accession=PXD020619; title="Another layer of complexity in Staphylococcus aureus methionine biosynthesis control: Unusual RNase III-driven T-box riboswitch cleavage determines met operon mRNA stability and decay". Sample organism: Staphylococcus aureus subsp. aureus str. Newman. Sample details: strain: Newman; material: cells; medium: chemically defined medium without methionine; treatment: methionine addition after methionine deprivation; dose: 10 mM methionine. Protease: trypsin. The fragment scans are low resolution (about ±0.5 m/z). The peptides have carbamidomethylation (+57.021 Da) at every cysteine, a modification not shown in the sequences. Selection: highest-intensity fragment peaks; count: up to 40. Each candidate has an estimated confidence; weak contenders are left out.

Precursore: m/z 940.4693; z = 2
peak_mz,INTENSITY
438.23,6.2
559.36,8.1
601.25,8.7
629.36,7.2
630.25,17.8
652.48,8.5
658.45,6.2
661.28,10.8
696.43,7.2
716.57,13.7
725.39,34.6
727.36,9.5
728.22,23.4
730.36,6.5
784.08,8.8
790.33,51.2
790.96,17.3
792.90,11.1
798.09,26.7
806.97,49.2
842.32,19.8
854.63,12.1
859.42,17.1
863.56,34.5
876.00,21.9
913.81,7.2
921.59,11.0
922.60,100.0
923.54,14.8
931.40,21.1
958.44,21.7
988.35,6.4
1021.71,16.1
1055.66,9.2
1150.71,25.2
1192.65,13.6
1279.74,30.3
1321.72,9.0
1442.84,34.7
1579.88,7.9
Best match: NSVHYEEVPEVEFK(+8)R(+10) (99%)
PTMs: a heavy SILAC label on K14 and a heavy SILAC label on R15 | Theoretical neutral mass: 1878.9231 Da | Bond coverage: 8 of 14 | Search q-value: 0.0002 | Protein match: Uncharacterized protein (NWMN_0115, A0A0H3K6D1) | Taxon: Staphylococcus aureus
Explained peaks:
696.43	y5
922.60	y7
1021.71	y8
1150.71	y9
1279.74	y10
1442.84	y11
1579.88	y12
790.33	y12++
438.23	b4
601.25	b5
730.36	b6
859.42	b7
958.44	b8
1055.66	b9
842.32	b7-NH3
931.40	precursor-H2O++
923.54	y7 M+1